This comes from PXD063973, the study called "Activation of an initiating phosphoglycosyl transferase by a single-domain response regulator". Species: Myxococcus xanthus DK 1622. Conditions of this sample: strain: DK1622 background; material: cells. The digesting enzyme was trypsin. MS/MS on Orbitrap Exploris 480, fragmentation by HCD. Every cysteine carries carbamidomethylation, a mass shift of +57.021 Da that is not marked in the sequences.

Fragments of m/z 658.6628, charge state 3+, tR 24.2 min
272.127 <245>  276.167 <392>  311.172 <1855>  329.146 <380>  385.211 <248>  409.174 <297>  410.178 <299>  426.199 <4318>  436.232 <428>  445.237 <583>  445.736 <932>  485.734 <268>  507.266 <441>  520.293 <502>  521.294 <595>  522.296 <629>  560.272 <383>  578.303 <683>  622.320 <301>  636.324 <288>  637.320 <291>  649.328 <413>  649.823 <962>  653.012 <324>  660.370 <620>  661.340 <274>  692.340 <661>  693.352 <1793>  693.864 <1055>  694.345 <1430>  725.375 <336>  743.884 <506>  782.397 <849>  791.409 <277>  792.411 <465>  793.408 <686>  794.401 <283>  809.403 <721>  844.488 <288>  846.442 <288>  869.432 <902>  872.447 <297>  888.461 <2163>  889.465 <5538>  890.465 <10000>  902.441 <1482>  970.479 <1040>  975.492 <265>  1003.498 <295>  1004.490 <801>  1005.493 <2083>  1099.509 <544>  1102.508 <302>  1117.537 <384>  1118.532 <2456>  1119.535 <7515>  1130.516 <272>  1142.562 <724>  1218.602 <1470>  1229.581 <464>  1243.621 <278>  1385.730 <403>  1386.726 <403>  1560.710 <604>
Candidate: GLGEMTPDELKETTLDPK
Match confidence: 60%
Annotated peaks:
636.324 y11-17^2+
692.340 b13-18^2+
693.352 y12^2+
743.884 y13^2+
809.403 y14^2+
902.441 y16^2+
1385.730 y12
1386.726 y12 isotope
Further peaks fit a co-eluting peptide: PVNDPVGDMLTR (2+), giving y2 276.167, b3 311.172, b4 426.199, y4 520.293, b6 622.320, y7 791.409, y8 888.461